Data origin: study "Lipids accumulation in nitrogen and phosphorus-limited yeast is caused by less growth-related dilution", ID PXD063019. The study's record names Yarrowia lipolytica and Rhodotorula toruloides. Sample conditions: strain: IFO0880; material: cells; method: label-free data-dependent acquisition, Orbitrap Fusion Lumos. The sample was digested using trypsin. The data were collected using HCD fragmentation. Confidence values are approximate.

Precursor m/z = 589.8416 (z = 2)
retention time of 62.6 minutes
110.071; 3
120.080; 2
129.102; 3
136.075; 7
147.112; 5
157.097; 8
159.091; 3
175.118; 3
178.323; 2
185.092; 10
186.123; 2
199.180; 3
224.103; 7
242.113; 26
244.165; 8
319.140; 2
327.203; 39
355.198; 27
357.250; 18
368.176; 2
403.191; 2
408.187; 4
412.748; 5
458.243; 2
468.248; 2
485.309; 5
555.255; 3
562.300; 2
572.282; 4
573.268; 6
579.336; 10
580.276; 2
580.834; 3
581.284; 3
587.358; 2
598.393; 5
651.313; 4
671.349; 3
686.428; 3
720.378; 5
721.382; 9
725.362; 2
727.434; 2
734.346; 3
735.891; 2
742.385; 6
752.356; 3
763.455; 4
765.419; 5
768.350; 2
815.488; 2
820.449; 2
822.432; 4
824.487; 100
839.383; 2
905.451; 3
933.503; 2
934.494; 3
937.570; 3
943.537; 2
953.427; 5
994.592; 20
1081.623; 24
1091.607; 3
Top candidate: PSGLPELGAPLK 99%
Elemental formula: C54H91N13O16; Calculated mass: 1177.6707 Da; Precursor mass error: -1.7 ppm; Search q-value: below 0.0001; Observed mass: 1177.669 Da
Ions assigned: 129.10 [y1-H2O], 147.11 [y1], 157.10 [a2], 185.09 [b2], 224.10 [b3-H2O], 242.11 [b3], 327.20 [a4], 355.20 [b4], 357.25 [y3], 412.75 [y8²⁺], 468.25 [internal-PELGA], 485.31 [y5], 580.83 [parent-H2O²⁺], 598.39 [y6], 727.43 [y7], 822.43 [b9], 824.49 [y8], 937.57 [y9], 994.59 [y10], 1081.62 [y11]